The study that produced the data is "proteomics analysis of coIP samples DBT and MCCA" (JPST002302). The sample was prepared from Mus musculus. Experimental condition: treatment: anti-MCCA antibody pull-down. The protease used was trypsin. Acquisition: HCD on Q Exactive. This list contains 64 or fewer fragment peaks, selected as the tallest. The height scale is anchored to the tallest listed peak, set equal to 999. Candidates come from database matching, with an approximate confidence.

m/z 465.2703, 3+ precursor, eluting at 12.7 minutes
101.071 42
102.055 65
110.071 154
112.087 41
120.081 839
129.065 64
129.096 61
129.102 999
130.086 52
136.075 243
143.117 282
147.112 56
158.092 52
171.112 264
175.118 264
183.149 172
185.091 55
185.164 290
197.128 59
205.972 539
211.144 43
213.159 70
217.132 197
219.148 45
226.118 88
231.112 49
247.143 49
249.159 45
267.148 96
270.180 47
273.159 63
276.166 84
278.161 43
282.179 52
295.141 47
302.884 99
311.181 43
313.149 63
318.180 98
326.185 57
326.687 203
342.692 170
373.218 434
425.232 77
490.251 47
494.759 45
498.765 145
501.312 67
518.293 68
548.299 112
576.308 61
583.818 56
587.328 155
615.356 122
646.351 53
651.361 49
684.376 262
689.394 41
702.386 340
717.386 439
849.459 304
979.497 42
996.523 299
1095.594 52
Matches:
* KVAVFFSNKPTR (99%)
Mods: none; Formula: C65H104N18O16; Theoretical neutral mass: 1392.7878 Da; Share of listed intensity explained: 50%; Backbone bonds with an ion: 10 of 11; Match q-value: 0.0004; Order not shown by the fragments: K1-V2
Peak annotations: immonium F 120.081, y3 373.218, y6 702.386, y7 849.459, y8 996.523, int VA-CO 143.117, int VA 171.112, y1 175.118, y6-H2O 684.376, y6-H2O^2 342.692, y8^2 498.765, y5 615.356, y9^2 548.299, int AVF 318.180, int FF-CO 267.148, y2 276.166, y7^2 425.232, y4 501.312, y10^2 583.818, y1-NH3 158.092, y9 1095.594, b3-NH3 282.179, int VF 247.143, int VAV 270.180, int FF 295.141, y8-NH3^2 490.251, int VF-CO 219.148, b2-NH3 211.144, y8-NH3 979.497, immonium R-NH3 112.087